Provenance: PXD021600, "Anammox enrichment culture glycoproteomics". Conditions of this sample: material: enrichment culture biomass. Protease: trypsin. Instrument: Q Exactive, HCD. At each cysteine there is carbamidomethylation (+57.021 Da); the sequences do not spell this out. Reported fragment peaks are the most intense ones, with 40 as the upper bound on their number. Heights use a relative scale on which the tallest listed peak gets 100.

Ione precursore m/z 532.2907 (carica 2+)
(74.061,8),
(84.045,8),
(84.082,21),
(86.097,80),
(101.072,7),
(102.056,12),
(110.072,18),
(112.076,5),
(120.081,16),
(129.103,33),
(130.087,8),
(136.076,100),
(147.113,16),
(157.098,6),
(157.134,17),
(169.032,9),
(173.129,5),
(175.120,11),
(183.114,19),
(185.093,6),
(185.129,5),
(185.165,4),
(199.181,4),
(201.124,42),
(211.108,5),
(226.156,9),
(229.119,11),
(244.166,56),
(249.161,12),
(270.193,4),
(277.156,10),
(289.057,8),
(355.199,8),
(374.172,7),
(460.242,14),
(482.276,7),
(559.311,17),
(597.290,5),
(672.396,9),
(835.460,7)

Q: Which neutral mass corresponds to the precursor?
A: Take the m/z, subtract 1.00728, multiply what remains by 2, and you get 1062.567 Da.

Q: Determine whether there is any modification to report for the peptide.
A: No modification to report.

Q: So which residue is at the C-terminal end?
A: Lysine, i.e. K.

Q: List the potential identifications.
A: EVYLVSEPK (99%)

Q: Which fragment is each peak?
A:
136.076: immonium Y
86.097: immonium L/I
244.166: y2
201.124: a2
129.103: y1-18
84.082: immonium K-17
559.311: y5
147.113: y1
460.242: y4
102.056: a1
249.161: int. YL-28
229.119: b2
277.156: int. YL
226.156: y2-18
672.396: y6
84.045: immonium E-18
130.087: y1-17
355.199: y3-18
374.172: b3-18
835.460: y7
211.108: b2-18